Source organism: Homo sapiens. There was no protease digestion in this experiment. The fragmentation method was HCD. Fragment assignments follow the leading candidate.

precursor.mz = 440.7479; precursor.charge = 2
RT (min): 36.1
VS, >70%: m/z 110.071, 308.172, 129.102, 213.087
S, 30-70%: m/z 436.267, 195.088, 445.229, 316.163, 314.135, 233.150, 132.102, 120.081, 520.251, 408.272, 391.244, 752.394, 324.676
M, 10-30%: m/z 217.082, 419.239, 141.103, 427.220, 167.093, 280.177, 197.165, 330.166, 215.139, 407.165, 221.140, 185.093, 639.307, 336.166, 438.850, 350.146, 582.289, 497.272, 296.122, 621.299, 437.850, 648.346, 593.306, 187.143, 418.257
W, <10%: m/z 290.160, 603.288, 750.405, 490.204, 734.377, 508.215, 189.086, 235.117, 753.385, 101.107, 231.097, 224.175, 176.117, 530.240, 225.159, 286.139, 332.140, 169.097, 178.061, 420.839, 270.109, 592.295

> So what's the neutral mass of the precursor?
(m/z − 1.00728) × 2 = 879.481 Da.

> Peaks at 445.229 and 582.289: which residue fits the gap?
The spacing of 137.060 matches histidine (H), whose residue mass is 137.059.

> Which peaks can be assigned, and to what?
101.11 a(1) | 110.07 imm(H) | 132.10 y(1) | 215.14 y(2)-H2O | 224.18 b(2)-H2O | 225.16 b(2)-NH3 | 233.15 y(2) | 296.12 internal PDT-H2O | 308.17 internal LGH | 314.14 internal PDT | 316.16 b(6)-NH3++ | 324.68 b(6)++ | 330.17 y(3)-H2O | 350.15 internal HPD | 407.17 internal GHPD | 408.27 a(4) | 418.26 b(4)-H2O | 419.24 b(4)-NH3 | 427.22 y(4)-H2O | 436.27 b(4) | 445.23 y(4) | 582.29 y(5) | 621.30 y(6)-H2O | 639.31 y(6) | 648.35 b(6) | 734.38 y(7)-H2O | 752.39 y(7)

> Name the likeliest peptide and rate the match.
1) KLGHPDTL | near certain